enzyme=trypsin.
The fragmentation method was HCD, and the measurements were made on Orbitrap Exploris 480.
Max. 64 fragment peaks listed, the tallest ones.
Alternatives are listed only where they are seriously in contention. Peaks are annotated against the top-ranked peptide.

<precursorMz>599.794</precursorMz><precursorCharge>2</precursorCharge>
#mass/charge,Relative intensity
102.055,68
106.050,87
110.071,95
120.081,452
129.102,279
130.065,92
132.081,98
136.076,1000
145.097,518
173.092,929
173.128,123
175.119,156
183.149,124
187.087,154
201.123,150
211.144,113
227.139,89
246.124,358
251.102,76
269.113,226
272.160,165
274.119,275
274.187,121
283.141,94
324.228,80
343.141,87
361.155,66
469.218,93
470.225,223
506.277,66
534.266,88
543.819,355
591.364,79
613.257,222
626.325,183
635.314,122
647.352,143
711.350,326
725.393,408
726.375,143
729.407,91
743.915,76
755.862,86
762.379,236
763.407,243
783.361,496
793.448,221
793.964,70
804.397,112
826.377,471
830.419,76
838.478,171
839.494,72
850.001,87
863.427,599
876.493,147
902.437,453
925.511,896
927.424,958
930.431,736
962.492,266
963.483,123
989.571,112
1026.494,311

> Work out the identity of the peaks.
175.119 -> y1 +R, 469.218 -> y3 +M(ox)F, 711.350 -> y5 +IE, 826.377 -> y6 +D, 927.424 -> y7 +T, 1026.494 -> y8 +V, 173.092 -> b2 +TA, 272.160 -> b3 +V, 534.266 -> y4-CH4SO, 647.352 -> y5-CH4SO, 762.379 -> y6-CH4SO, 863.427 -> y7-CH4SO, 962.492 -> y8-CH4SO, 470.225 -> b5-H2O, 145.097 -> a2, 102.055 -> E immonium, 120.081 -> F immonium

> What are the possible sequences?
TAVTDIEM(ox)FR
ID confidence: secure, 99%
Probably co-isolated: SWSIVRPPAGE, charge 2, m/z 599.82; its peaks: 274.119 -> b2, 626.325 -> y6, 725.393 -> y7, 729.407 -> b6, 838.478 -> y8, 925.511 -> y9